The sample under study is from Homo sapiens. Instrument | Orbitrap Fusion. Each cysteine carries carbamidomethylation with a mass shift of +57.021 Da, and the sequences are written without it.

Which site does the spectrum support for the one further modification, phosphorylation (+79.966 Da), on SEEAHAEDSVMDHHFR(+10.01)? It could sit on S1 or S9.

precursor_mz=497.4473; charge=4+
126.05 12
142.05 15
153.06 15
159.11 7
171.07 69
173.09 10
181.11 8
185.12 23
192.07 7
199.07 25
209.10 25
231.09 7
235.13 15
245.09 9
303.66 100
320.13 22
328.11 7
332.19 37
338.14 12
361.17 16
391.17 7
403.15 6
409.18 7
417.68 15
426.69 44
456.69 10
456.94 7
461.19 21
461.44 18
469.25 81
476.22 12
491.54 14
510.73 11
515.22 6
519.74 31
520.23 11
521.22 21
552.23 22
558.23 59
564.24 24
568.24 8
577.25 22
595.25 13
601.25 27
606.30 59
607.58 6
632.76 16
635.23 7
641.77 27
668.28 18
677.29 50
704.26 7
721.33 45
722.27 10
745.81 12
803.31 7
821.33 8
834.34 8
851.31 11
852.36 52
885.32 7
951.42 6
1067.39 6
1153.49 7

It is S1, and not S9, that fits y8 2+ at 519.74, y10 2+ at 641.77 and y11 2+ at 677.29. The modification is assigned to S1: S(+79.97)EEAHAEDSVMDHHFR(+10.01).

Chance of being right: 99%
Fragment assignments:
mz,ion
181.11,internal AH-CO
185.12,y1
199.07,b2-H3PO4
209.10,internal AH
235.13,y3 2+
303.66,y4 2+
320.13,internal EAH-H2O
328.11,b3-H3PO4
332.19,y2
338.14,internal EAH
361.17,y5 2+
391.17,y13 4+
403.15,internal AEDS
409.18,internal EAHA
417.68,y6-H2O 2+
426.69,y6 2+
469.25,y3
476.22,y7 2+
510.73,y8-H2O 2+
519.74,y8 2+
521.22,y13 3+
564.24,y14 3+
568.24,y9-H2O 2+
577.25,y9 2+
606.30,y4
632.76,y10-H2O 2+
641.77,y10 2+
668.28,y11-H2O 2+
677.29,y11 2+
721.33,y5
745.81,y12 2+
851.31,b8-H3PO4
852.36,y6
1153.49,y9